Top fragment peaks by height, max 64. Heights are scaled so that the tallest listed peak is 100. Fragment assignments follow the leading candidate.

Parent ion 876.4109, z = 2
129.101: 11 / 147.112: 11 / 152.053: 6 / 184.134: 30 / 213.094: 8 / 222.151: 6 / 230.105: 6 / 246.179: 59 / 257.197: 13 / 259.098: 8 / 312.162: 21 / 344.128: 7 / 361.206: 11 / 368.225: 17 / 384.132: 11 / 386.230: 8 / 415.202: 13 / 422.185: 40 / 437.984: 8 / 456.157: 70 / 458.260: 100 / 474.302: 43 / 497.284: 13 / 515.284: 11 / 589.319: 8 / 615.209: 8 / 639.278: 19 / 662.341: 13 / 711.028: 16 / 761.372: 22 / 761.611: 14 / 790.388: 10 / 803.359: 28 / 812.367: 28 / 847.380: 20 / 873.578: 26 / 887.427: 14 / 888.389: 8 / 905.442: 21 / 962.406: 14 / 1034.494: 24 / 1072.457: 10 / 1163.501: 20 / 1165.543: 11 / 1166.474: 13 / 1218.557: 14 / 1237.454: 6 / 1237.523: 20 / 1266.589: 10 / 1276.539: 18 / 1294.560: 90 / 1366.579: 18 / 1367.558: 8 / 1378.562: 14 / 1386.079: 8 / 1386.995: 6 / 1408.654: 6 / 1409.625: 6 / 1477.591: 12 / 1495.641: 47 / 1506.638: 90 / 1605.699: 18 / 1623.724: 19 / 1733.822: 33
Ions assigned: 147.112 -> y1+, 246.179 -> y2+, 361.206 -> y3+, 458.260 -> y4+, 847.380 -> y7+, 962.406 -> y8+, 1237.523 -> y10+, 1366.579 -> y11+, 1495.641 -> y12+, 1623.724 -> y13+, 812.367 -> y13++, 257.197 -> b2+, 515.284 -> b4+, 662.341 -> b5+, 905.442 -> b7+, 1034.494 -> b8+, 1163.501 -> b9+, 1294.560 -> b10+, 1506.638 -> b12+, 1605.699 -> b13+, 803.359 -> b13++, 129.101 -> y1-H2O+, 1072.457 -> y9-H2O+, 1477.591 -> y12-H2O+, 368.225 -> b3-H2O+, 887.427 -> b7-H2O+, 1276.539 -> b10-H2O+, 639.278 -> b10-NH3++, 344.128 -> MPD internal
Sequences that fit:
  KKEEFQDEEMPDVK 99%
Modifications: none
Formula: C75H118N18O28S
Monoisotopic mass: 1750.8084 Da
Mass error: -0.6 ppm
Backbone bonds with an ion: 13 of 13
Stretches of unproven order: none

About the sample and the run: The sample under study is from Arabidopsis thaliana. The digest was prepared with trypsin. Data were collected on TripleTOF 5600.